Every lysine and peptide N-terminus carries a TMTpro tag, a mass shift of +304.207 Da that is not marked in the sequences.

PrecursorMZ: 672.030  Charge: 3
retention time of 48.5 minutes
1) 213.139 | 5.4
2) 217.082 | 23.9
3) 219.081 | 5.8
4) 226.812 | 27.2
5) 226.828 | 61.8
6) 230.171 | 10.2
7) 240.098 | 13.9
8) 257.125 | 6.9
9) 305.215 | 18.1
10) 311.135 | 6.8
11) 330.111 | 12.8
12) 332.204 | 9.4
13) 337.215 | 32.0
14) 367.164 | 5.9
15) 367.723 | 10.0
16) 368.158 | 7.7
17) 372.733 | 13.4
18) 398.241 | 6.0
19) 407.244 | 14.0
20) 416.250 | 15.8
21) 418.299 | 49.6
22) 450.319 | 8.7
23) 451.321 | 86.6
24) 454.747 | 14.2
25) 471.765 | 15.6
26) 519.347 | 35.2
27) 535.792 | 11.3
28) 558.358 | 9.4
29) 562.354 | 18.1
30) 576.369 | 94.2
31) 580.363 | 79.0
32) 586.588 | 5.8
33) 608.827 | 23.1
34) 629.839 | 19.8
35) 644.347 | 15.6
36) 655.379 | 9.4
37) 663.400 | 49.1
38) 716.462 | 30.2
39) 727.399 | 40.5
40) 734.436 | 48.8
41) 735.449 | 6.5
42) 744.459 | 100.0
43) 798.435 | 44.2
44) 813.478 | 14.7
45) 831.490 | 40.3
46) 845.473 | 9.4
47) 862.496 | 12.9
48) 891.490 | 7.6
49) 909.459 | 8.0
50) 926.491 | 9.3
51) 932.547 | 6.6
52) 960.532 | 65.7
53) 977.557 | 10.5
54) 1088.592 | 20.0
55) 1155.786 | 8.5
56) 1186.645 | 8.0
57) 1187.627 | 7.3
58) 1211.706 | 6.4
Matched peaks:
y1 +K	451.32
y2 +E	580.36
y3 +M[+15.9949]	727.40
y4 +A	798.44
y5 +Q	926.49
b1 +L	418.30
b2 +T	519.35
b3 +G	576.37
b5 +PA	744.46
b6 +S	831.49
b7 +E	960.53
b8 +Q	1088.59
y2-18	562.35
y3-64	663.40
y4-64	734.44
y5-64	862.50
y5-18^2	454.75
b3-18	558.36
b6-18	813.48
a5	716.46
int. SE	217.08
int. AM[+15.9949]	219.08
int. QQ	257.13
cleaved tag	305.22
Best match: LTGPASEQQAM[+15.9949]EK
Conf.: 99%
Calculated mass: 2013.0698 Da | Intensity explained: 68% | Cleavages seen: 11 of 12 | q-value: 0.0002 | Order not shown by the fragments: P4-A5

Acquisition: Protease: trypsin. The instrument was Orbitrap Fusion Lumos.